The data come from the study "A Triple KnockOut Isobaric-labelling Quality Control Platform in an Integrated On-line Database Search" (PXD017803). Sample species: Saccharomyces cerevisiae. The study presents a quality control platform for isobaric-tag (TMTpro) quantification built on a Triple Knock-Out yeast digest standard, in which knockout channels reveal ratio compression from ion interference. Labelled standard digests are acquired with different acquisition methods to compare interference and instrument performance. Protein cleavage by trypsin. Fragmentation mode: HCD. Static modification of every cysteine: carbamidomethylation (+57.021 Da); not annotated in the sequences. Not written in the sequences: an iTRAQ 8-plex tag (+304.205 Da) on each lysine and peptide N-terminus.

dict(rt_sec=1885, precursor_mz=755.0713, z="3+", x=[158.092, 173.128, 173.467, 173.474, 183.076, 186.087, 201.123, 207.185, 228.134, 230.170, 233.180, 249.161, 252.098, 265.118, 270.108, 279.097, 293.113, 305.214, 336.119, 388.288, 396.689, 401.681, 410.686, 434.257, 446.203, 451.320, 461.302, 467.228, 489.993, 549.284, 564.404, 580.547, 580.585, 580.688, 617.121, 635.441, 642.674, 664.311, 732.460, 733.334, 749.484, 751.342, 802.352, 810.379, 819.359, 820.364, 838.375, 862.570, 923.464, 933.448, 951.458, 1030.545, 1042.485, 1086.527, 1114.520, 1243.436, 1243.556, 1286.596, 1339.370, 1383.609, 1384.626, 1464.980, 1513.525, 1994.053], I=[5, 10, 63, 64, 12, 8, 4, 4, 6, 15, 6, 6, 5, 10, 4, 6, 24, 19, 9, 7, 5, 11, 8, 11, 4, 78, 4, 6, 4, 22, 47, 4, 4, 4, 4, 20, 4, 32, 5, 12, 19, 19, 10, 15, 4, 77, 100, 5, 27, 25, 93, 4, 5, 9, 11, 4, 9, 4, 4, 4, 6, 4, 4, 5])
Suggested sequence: EDDSSLYEASLNALK [0.99]
Calculated mass: 2262.1841 Da | Precursor error: +3.5 ppm | Backbone bonds with an ion: 13 of 14 | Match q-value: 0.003 | Source protein: 26S proteasome regulatory subunit RPN1 (RPN1, P38764) | Residues: 58-72 | Residues the ladder does not order: A9-S10
Assigned peaks:
m/z 838.38: b5
m/z 951.46: b6
m/z 451.32: y1
m/z 820.36: b5-H2O
m/z 564.40: y2
m/z 664.31: b3
m/z 923.46: a6
m/z 933.45: b6-H2O
m/z 293.11: YE internal
m/z 549.28: b2
m/z 635.44: y3
m/z 749.48: y4
m/z 305.21: tag ion
m/z 751.34: b4
m/z 810.38: a5
m/z 733.33: b4-H2O
m/z 434.26: b1
m/z 1114.52: b7
m/z 265.12: YE-CO internal
m/z 173.13: SL-CO internal
m/z 1086.53: a7
m/z 1243.56: b8
m/z 186.09: NA internal
m/z 228.13: LN internal
m/z 158.09: NA-CO internal
m/z 862.57: y5
m/z 732.46: y4-NH3
m/z 201.12: SL internal